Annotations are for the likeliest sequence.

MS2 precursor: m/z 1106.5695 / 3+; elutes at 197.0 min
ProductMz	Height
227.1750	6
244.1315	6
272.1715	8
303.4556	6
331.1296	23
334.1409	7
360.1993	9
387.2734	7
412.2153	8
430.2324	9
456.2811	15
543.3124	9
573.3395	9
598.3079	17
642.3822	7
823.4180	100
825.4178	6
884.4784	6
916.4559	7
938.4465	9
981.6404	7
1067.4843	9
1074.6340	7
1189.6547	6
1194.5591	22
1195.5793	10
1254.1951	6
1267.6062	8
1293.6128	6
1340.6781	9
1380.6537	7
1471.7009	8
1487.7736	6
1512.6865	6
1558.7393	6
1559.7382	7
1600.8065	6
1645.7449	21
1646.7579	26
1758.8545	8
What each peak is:
- 360.1993: y3
- 598.3079: y5
- 823.4180: y7
- 412.2153: y7²⁺
- 938.4465: y8
- 1067.4843: y9
- 1267.6062: y11
- 1471.7009: y13
- 1558.7393: y14
- 1645.7449: y15
- 1758.8545: y16
- 430.2324: b4
- 543.3124: b5
- 642.3822: b6
- 981.6404: b9
- 227.1750: internal-IL
- 244.1315: internal-KD
- 456.2811: internal-VKDL
- 1559.7382: y14 isotope
- 1646.7579: y15 isotope
Candidate: SVKDLVILLYETALLSSGFSLEDPQTHANR at M+1 40%

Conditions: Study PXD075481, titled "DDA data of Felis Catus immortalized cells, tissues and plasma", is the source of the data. The sample comes from Felis catus. Conditions of this sample: material: brain tissue; health: healthy. Enzymatic digestion was performed using trypsin. Peptides were fragmented with HCD and the spectra were recorded on Q Exactive HF.